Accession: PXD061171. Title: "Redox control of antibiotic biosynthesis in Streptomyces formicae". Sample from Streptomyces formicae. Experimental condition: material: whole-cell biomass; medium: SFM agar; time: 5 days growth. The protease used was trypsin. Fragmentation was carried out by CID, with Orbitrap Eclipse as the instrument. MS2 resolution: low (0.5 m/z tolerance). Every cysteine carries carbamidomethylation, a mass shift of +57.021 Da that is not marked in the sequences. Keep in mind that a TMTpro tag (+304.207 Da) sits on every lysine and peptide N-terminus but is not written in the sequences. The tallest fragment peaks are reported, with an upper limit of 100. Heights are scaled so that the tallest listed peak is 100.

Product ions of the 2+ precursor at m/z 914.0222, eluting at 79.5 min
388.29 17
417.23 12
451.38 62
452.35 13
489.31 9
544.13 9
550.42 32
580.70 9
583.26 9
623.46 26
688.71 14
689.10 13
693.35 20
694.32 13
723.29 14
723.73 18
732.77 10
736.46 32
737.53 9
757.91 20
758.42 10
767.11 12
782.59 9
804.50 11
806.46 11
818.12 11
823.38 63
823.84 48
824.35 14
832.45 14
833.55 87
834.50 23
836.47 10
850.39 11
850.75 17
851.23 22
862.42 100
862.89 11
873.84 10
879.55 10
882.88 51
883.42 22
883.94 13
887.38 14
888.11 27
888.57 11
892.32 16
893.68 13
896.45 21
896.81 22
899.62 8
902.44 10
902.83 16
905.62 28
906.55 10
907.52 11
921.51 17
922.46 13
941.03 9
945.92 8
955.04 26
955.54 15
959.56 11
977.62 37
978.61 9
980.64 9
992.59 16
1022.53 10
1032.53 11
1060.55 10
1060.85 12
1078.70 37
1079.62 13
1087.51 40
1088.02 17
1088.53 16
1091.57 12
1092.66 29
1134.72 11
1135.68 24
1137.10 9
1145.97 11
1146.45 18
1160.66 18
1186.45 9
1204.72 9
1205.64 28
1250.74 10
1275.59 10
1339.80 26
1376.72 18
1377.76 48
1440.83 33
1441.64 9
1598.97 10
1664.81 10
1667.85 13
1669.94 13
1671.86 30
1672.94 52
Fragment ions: {"y1": 451.38, "a3": 550.42, "y4": 736.46, "y3": 623.46, "b4": 693.35, "b11": 1376.72, "b6": 921.51, "b7": 992.59, "y1 iso1": 452.35, "b8": 1091.57, "y8": 1134.72, "b5": 806.46, "y4 iso1": 737.53, "b9": 1204.72}
Ranked matches:
1. ATTDLDAVLGDK - 75%